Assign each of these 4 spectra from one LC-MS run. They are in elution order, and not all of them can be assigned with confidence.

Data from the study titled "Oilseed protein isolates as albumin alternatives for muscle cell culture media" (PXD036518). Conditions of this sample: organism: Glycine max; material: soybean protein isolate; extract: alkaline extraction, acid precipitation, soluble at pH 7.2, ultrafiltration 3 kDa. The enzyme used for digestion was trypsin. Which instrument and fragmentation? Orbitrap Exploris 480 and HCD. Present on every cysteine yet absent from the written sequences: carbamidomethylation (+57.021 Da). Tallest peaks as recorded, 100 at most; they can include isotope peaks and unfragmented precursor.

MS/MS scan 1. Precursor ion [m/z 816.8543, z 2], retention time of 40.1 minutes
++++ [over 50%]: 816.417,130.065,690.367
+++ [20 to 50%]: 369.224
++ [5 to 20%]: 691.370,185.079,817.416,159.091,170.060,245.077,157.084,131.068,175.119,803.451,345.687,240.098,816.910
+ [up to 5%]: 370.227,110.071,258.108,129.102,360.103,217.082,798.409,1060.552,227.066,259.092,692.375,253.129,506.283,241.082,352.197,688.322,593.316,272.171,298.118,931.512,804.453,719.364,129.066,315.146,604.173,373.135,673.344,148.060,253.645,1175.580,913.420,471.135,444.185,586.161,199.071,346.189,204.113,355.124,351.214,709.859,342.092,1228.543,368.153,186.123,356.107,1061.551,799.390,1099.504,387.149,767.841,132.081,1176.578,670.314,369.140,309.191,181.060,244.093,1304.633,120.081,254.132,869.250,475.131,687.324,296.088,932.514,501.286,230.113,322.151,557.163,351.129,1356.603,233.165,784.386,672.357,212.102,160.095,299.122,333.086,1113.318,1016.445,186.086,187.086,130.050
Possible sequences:
1. GKSPEEGVEWEQEE 85%
Identified fragments:
148.060: y(1)
186.123: b(2)
784.386: b(8)
913.420: b(9)
1099.504: b(10)
1228.543: b(11)
1356.603: b(12)
130.050: y(1)-H2O
259.092: y(2)-H2O
387.149: y(3)-H2O
352.197: b(4)-H2O
159.091: W immonium
160.095: W immonium 13C

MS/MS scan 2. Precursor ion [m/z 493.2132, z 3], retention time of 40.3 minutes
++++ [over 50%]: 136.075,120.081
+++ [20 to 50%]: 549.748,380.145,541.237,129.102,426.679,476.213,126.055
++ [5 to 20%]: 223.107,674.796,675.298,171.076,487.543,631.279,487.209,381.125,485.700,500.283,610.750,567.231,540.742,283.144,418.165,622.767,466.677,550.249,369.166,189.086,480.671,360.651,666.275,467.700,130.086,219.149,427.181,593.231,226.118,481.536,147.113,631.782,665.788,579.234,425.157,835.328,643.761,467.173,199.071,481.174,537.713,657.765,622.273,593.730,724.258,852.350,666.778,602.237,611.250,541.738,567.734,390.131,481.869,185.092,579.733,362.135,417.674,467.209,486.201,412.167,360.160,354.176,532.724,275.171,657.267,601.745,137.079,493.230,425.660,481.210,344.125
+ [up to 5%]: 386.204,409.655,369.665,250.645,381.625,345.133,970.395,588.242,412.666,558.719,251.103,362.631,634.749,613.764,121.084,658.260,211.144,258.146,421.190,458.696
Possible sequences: not identified

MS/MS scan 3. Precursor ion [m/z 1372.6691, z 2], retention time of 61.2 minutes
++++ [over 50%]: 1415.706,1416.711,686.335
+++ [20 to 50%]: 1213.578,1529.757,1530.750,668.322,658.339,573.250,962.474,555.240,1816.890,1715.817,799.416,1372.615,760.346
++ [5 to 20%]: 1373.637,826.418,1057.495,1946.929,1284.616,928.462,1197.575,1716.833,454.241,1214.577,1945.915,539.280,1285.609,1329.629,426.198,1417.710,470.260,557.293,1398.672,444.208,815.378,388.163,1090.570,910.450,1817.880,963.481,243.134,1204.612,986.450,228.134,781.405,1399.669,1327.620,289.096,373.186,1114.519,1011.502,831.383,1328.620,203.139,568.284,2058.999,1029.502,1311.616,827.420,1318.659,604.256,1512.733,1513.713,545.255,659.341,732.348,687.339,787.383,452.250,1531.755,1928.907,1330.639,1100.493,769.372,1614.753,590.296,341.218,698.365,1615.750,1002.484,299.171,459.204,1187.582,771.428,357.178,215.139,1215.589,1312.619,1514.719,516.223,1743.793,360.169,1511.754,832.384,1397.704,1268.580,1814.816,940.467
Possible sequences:
1. IESEGGLIETWNPNNKPFQCAGVAL 99%
Identified fragments:
203.139: y(2)
590.296: y(6)
962.474: y(9)
1090.570: y(10)
1204.612: y(11)
1318.659: y(12)
1415.706: y(13)
1529.757: y(14)
1715.817: y(15)
1816.890: y(16)
1945.915: y(17)
2058.999: y(18)
243.134: b(2)
459.204: b(4)
516.223: b(5)
573.250: b(6)
686.335: b(7)
799.416: b(8)
928.462: b(9)
1029.502: b(10)
1329.629: b(12)
940.467: b(17)++
341.218: y(4)-H2O
1187.582: y(11)-NH3
1398.672: y(13)-NH3
1512.733: y(14)-NH3
1928.907: y(17)-NH3
555.240: b(6)-H2O
668.322: b(7)-H2O
781.405: b(8)-H2O
910.450: b(9)-H2O
1011.502: b(10)-H2O
1197.575: b(11)-H2O
1311.616: b(12)-H2O
215.139: a(2)
545.255: a(6)
658.339: a(7)
771.428: a(8)
228.134: int. GGL
289.096: int. QC
299.171: int. AGVA
357.178: int. EGGL
373.186: int. PFQ
388.163: int. CAGV
454.241: int. PNNK
604.256: int. PFQCA
698.365: int. PNNKPF
659.341: a(7) 13C
687.339: b(7) 13C
963.481: y(9) 13C
1312.619: b(12)-H2O 13C
1330.639: b(12) 13C
1399.669: y(13)-NH3 13C
1416.711: y(13) 13C
1417.710: y(13) 13C2
1530.750: y(14) 13C
1531.755: y(14) 13C2
1716.833: y(15) 13C
1817.880: y(16) 13C
1946.929: y(17) 13C

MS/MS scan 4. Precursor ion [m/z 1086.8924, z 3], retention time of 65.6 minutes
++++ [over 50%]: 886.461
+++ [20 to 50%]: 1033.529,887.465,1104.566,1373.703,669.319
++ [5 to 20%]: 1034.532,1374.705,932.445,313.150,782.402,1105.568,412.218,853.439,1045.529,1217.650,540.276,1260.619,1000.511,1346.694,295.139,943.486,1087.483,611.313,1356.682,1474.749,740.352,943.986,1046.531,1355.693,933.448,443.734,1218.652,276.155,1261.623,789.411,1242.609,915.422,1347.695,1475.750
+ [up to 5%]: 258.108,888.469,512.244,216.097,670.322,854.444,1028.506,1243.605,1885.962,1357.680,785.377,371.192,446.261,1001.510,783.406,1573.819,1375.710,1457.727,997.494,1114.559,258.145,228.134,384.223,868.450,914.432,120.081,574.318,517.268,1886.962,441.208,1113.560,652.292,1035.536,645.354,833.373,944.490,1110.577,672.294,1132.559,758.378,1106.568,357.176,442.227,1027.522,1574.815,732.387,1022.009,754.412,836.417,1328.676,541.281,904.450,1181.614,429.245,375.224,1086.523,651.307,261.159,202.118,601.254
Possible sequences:
1. FLAGSQDNVISQIPSQVQELAFPGSAQAVEK 99%
Identified fragments:
276.155: y(2)
375.224: y(3)
446.261: y(4)
574.318: y(5)
645.354: y(6)
732.387: y(7)
789.411: y(8)
886.461: y(9)
443.734: y(9)++
1033.529: y(10)
517.268: y(10)++
1104.566: y(11)
1217.650: y(12)
1346.694: y(13)
1474.749: y(14)
1573.819: y(15)
1885.962: y(18)
943.486: y(18)++
261.159: b(2)
833.373: b(8)
932.445: b(9)
1045.529: b(10)
1132.559: b(11)
1260.619: b(12)
1373.703: b(13)
258.145: y(2)-H2O
868.450: y(9)-H2O
1328.676: y(13)-H2O
1457.727: y(14)-NH3
914.432: b(9)-H2O
915.422: b(9)-NH3
1027.522: b(10)-H2O
1028.506: b(10)-NH3
1114.559: b(11)-H2O
1242.609: b(12)-H2O
1355.693: b(13)-H2O
1356.682: b(13)-NH3
904.450: a(9)
216.097: int. SQ
228.134: int. QV
258.108: int. QE
295.139: int. PSQ-H2O
313.150: int. PSQ
357.176: int. VQE
371.192: int. QEL
412.218: int. PSQV
441.208: int. PGSAQ
442.227: int. DNVI
512.244: int. PGSAQA
540.276: int. PSQVQ
669.319: int. PSQVQE
120.081: F immonium
541.281: int. PSQVQ 13C
670.322: int. PSQVQE 13C
887.465: y(9) 13C
888.469: y(9) 13C2
933.448: b(9) 13C
943.986: y(18)++ 13C
944.490: y(18)++ 13C2
1034.532: y(10) 13C
1035.536: y(10) 13C2
1046.531: b(10) 13C
1105.568: y(11) 13C
1106.568: y(11) 13C2
1218.652: y(12) 13C
1243.605: b(12)-H2O 13C
1261.623: b(12) 13C
1347.695: y(13) 13C
1357.680: b(13)-NH3 13C
1374.705: b(13) 13C
1375.710: b(13) 13C2
1475.750: y(14) 13C
1574.815: y(15) 13C
1886.962: y(18) 13C